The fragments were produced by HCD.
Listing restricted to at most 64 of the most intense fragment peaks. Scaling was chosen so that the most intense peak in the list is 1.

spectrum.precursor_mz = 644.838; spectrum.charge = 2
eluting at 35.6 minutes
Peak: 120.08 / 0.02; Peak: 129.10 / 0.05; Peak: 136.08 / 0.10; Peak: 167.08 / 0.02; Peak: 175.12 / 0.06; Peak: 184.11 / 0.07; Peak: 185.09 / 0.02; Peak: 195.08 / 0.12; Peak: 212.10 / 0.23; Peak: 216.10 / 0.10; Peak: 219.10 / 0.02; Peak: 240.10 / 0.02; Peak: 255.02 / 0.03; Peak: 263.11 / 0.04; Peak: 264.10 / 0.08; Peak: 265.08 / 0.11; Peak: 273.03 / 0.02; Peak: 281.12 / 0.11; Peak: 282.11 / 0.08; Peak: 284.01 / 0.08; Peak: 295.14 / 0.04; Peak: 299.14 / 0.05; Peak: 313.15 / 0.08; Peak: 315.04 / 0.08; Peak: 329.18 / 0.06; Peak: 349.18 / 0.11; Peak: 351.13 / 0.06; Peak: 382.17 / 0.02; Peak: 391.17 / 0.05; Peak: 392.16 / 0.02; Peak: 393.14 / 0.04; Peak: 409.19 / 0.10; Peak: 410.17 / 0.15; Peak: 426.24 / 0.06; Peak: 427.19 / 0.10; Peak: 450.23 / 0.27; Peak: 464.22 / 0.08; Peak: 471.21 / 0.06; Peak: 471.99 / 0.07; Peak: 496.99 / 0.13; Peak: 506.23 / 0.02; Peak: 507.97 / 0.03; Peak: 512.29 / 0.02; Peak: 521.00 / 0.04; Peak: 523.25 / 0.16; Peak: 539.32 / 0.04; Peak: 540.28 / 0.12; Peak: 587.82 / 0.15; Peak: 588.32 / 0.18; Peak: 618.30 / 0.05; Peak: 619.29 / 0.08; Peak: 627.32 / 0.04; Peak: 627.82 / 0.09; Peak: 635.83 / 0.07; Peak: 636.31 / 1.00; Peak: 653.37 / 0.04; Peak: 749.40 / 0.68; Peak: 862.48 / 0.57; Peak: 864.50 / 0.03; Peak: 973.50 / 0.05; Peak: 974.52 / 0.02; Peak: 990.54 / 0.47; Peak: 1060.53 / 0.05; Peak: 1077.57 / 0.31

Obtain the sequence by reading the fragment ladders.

The precursor sits at m/z 644.838 with charge 2+, so the neutral mass is 1287.661 Da.

y series, C-terminal residue first, counted from water plus a proton (19.018):
y1 175.12: +156.10 = R
y3 349.18: +174.06 = tentatively S + S
y4 450.23: +101.05 = T
y5 636.31: +186.08 = W
y6 749.40: +113.09 = L/I
y7 862.48: +113.08 = L/I
y8 990.54: +128.06 = Q
y9 1077.57: +87.03 = S
Subtract the last y ion from the whole peptide (MH+): 211.10 = a gap that could be N + P

Here is the b series, read from the N-terminus and starting from a proton (1.007):
b2 212.10: +211.09 = a gap that could be N + P
b3 299.14: +87.04 = S
b4 427.19: +128.05 = Q
b5 540.28: +113.09 = L/I
b6 653.37: +113.09 = L/I

Sequence with mass gaps: [gap 211.09]SQLLWT[gap 174.06]R. L = Leu or Ile.

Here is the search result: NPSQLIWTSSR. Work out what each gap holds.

- NP: calculated 211.096, observed 211.09
- SS: calculated 174.064, observed 174.06
Total: 1287.657 Da calculated, 1287.661 Da from the precursor.

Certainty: near certain, 99%
Peaks accounted for: 167.08 int. PS-H2O | 175.12 y1 | 184.11 a2 | 185.09 int. PS | 195.08 b2-NH3 | 212.10 b2 | 216.10 int. SQ | 281.12 b3-H2O | 282.11 b3-NH3 | 295.14 int. PSQ-H2O | 299.14 b3 | 313.15 int. PSQ | 329.18 int. SQL | 349.18 y3 | 409.19 b4-H2O | 410.17 b4-NH3 | 426.24 int. PSQL | 427.19 b4 | 450.23 y4 | 512.29 a5 | 523.25 b5-NH3 | 539.32 int. PSQLI | 540.28 b5 | 587.82 y10++ | 588.32 y10++ isotope | 618.30 y5-H2O | 635.83 precursor-H2O++ | 636.31 y5 | 653.37 b6 | 749.40 y6 | 862.48 y7 | 990.54 y8 | 1077.57 y9